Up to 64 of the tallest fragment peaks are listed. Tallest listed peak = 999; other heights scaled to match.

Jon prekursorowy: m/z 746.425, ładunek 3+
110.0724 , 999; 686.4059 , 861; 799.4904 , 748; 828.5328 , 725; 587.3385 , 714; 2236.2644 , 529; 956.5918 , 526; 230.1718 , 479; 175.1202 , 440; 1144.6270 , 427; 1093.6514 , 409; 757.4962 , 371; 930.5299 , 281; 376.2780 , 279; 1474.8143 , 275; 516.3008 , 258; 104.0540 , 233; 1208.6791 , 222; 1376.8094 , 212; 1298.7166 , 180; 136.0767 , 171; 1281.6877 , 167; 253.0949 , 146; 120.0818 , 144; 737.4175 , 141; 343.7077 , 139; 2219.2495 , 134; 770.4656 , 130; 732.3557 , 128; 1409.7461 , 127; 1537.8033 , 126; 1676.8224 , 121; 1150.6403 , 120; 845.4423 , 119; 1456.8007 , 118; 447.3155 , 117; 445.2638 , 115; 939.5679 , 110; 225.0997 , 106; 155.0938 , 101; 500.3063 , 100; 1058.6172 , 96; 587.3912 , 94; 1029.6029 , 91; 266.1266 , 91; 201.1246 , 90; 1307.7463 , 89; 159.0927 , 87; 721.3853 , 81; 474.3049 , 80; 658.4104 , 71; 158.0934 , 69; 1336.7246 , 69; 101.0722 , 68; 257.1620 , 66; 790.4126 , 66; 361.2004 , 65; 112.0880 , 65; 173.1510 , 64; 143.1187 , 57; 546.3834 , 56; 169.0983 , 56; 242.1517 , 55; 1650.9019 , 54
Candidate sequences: {"(tmt)-SQAAVLMVDHQAGLLSLVR": "very high"}
Chemical formula: C95[13C]4H170N27[15N]O28S; Share of listed intensity explained: 71%; Backbone bonds with an ion: 15 of 18; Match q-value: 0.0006; Stretches of unproven order: S1-Q2, S16-V18
Fragment annotation:
110.0724 , 999 [imm H]; 686.4059 , 861 [b5]; 799.4904 , 748 [b6]; 828.5328 , 725 [y8]; 587.3385 , 714 [b4]; 2236.2644 , 529 [unassigned]; 956.5918 , 526 [y9]; 230.1718 , 479 [intact tag]; 175.1202 , 440 [y1]; 1144.6270 , 427 [b9]; 1093.6514 , 409 [y10]; 757.4962 , 371 [y7]; 930.5299 , 281 [b7]; 376.2780 , 279 [unassigned]; 1474.8143 , 275 [unassigned]; 516.3008 , 258 [b3]; 104.0540 , 233 [imm M]; 1208.6791 , 222 [y11]; 1376.8094 , 212 [unassigned]; 1298.7166 , 180 [unassigned]; 136.0767 , 171 [unassigned]; 1281.6877 , 167 [b10]; 253.0949 , 146 [internal DH]; 120.0818 , 144 [unassigned]; 737.4175 , 141 [unassigned]; 343.7077 , 139 [unassigned]; 2219.2495 , 134 [unassigned]; 770.4656 , 130 [unassigned]; 732.3557 , 128 [unassigned]; 1409.7461 , 127 [b11]; 1537.8033 , 126 [b13]; 1676.8224 , 121 [unassigned]; 1150.6403 , 120 [unassigned]; 845.4423 , 119 [unassigned]; 1456.8007 , 118 [unassigned]; 447.3155 , 117 [unassigned]; 445.2638 , 115 [b2]; 939.5679 , 110 [y9-NH3]; 225.0997 , 106 [internal DH-CO]; 155.0938 , 101 [unassigned]; 500.3063 , 100 [unassigned]; 1058.6172 , 96 [unassigned]; 587.3912 , 94 [y5]; 1029.6029 , 91 [b8]; 266.1266 , 91 [internal HQ]; 201.1246 , 90 [internal LS]; 1307.7463 , 89 [y12]; 159.0927 , 87 [unassigned]; 721.3853 , 81 [unassigned]; 474.3049 , 80 [y4]; 658.4104 , 71 [a5]; 158.0934 , 69 [y1-NH3]; 1336.7246 , 69 [unassigned]; 101.0722 , 68 [imm Q]; 257.1620 , 66 [y2-NH3]; 790.4126 , 66 [unassigned]; 361.2004 , 65 [unassigned]; 112.0880 , 65 [imm R-NH3]; 173.1510 , 64 [unassigned]; 143.1187 , 57 [unassigned]; 546.3834 , 56 [unassigned]; 169.0983 , 56 [unassigned]; 242.1517 , 55 [internal AAV]; 1650.9019 , 54 [b14]

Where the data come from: The sample derives from Cupriavidus necator H16. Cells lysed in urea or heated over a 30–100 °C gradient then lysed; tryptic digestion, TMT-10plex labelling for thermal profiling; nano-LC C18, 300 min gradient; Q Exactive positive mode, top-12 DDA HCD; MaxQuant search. Recorded for this sample: strain: H16; material: cells. For digestion, trypsin was used. Run on Q Exactive. Multiply charged fragments may be listed at their singly charged m/z, since the data were charge-deconvoluted.